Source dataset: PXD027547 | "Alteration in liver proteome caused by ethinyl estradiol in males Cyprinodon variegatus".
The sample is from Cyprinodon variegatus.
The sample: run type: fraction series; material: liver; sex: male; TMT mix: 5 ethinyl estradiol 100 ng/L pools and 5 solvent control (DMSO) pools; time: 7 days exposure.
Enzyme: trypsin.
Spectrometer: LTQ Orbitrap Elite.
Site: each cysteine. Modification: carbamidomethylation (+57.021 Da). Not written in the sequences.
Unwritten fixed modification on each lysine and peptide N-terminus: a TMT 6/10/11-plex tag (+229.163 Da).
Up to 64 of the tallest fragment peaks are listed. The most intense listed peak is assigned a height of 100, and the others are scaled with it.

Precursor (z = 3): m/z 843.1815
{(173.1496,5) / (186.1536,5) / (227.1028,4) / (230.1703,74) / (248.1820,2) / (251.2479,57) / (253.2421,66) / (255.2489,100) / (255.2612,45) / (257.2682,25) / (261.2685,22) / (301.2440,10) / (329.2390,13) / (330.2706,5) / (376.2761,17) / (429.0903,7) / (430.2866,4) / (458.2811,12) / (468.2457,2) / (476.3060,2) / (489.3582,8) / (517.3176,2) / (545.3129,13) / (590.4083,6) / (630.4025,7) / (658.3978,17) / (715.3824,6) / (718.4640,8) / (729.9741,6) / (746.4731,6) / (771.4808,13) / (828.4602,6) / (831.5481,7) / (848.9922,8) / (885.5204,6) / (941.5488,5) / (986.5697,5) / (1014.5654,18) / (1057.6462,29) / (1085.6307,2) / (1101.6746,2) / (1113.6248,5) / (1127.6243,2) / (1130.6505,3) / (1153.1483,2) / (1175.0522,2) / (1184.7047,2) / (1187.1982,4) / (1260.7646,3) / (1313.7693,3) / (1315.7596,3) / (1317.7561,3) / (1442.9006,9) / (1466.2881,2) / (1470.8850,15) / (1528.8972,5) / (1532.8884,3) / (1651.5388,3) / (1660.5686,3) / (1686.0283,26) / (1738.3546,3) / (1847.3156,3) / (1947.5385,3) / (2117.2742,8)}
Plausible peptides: {"VESLLNEVKPEIQTLK": "99%"}
Explained intensity: 40%
Backbone bonds with an ion: 14 of 15
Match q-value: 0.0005
Annotation: {"cleaved tag": 230.1703, "a1": 301.2440, "b1": 329.2390, "y1": 376.2761, "a2": 430.2866, "b2": 458.2811, "PEIQ internal": 468.2457, "y2": 489.3582, "a3": 517.3176, "b3": 545.3129, "y3": 590.4083, "a4": 630.4025, "b4": 658.3978, "y4": 718.4640, "b5": 771.4808, "y5": 831.5481, "b11 2+": 848.9922, "b6": 885.5204, "a7": 986.5697, "b7": 1014.5654, "y7": 1057.6462, "b8": 1113.6248, "a9": 1442.9006, "b9": 1470.8850}